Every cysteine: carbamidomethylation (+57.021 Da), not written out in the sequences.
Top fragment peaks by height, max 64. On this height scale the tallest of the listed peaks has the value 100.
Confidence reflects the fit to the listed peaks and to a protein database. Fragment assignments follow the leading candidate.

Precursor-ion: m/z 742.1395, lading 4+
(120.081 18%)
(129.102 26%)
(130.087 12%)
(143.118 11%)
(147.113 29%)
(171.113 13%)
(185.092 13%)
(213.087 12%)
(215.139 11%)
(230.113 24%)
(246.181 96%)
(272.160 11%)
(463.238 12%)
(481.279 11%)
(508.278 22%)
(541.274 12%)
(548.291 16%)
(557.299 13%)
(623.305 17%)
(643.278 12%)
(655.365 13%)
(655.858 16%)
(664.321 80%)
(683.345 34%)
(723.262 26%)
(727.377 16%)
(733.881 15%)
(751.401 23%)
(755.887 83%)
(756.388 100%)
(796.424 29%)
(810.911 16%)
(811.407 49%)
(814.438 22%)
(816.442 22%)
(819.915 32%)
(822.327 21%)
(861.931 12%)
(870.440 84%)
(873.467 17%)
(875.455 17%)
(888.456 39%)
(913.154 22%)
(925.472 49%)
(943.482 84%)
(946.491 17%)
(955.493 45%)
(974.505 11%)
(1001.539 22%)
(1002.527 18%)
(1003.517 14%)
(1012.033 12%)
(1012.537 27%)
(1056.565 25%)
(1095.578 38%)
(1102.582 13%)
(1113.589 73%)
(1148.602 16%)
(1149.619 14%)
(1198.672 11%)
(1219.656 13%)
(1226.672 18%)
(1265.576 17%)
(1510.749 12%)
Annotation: 120.081 (F immonium), 129.102 (y1-H2O), 130.087 (y1-NH3), 143.118 (internal-LG-CO), 147.113 (y1), 171.113 (internal-LG), 213.087 (b2-H2O), 215.139 (internal-TL), 230.113 (internal-TQ), 246.181 (y2), 272.160 (internal-GLT), 463.238 (b8-H2O²⁺), 508.278 (y4), 548.291 (b10-H2O²⁺), 557.299 (b10²⁺), 623.305 (y5), 655.365 (b12-H2O²⁺), 683.345 (b6-H2O), 727.377 (y12²⁺), 751.401 (y6), 755.887 (y13²⁺), 756.388 (y13²⁺ 13C), 796.424 (b7-H2O), 810.911 (y14-H2O²⁺), 811.407 (y14-NH3²⁺), 814.438 (b7), 819.915 (y14²⁺), 861.931 (y15-NH3²⁺), 870.440 (y15²⁺), 888.456 (y7), 925.472 (b8-H2O), 943.482 (b8), 946.491 (y17-H2O²⁺), 955.493 (y17²⁺), 1001.539 (y8), 1003.517 (y18-NH3²⁺), 1012.033 (y18²⁺), 1012.537 (y18²⁺ 13C), 1056.565 (b9), 1095.578 (b10-H2O), 1113.589 (b10), 1148.602 (y9), 1198.672 (a11), 1219.656 (y10), 1226.672 (b11)
Ranked matches:
1) ETLSRNLELGLTQGSFAFIHKDFDVK (confidence 99%)
Calculated mass: 2964.5345 Da
Backbone bonds with an ion: 17 of 25
Residues the ladder does not order: E1-L7, S15-F16, F23-D24

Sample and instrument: Origin (species): Homo sapiens. enzyme=trypsin. Peptide fragmentation: HCD.